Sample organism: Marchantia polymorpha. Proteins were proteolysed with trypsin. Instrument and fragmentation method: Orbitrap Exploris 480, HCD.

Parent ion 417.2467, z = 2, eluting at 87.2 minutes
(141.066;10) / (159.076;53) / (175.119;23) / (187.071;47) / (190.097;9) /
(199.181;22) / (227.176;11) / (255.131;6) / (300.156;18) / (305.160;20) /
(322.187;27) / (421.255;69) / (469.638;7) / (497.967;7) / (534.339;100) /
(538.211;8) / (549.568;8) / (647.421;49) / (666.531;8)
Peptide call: DALLVFR (prob. 0.99)
PTMs: none; Formula: C39H64N10O10; Calculated mass: 832.4807 Da; Precursor error: -2.2 ppm; Backbone bonds with an ion: 5 of 6; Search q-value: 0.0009; Measured neutral mass: 832.479 Da
Fragment annotation: 159.076 a2, 175.119 y1, 187.071 b2, 199.181 int(LL-CO), 227.176 int(LL), 300.156 b3, 305.160 y2-NH3, 322.187 y2, 421.255 y3, 534.339 y4, 647.421 y5